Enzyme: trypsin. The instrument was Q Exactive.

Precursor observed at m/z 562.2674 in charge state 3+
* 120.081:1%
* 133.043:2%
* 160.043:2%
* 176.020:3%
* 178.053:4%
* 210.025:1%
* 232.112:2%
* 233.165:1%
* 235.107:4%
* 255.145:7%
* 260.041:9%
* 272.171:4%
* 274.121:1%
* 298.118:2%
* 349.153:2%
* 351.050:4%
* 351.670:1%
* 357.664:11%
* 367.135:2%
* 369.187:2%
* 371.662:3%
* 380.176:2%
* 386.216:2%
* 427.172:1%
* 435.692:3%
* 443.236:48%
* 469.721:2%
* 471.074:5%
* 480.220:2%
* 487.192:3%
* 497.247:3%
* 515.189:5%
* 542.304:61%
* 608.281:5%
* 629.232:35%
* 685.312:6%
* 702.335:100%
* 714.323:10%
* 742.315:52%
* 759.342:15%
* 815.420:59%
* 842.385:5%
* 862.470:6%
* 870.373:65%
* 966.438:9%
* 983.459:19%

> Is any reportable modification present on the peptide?
Yes; carbamidomethylation on C9.

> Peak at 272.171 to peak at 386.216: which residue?
Gap of 114.045 observed, consistent with residue mass 114.043 for asparagine (N).

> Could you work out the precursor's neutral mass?
1683.780 Da, i.e. (m/z − 1.00728) × 3.

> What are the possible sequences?
DFDHNLQLC(+57.02)VGNPR (99%)

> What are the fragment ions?
imm. F 120.081 | imm. C(cam) 133.043 | a2 235.107 | y2-NH3 255.145 | y2 272.171 | LC(+57.02) internal 274.121 | y6^2 351.670 | DHN internal 367.135 | y3-NH3 369.187 | b6^2 371.662 | y3 386.216 | b7^2 435.692 | y4 443.236 | DHNL internal 480.220 | a4 487.192 | b4 515.189 | y5 542.304 | b5 629.232 | y6-NH3 685.312 | y6 702.335 | a6 714.323 | b6 742.315 | y7 815.420 | a7 842.385 | b7 870.373 | b8-NH3 966.438 | b8 983.459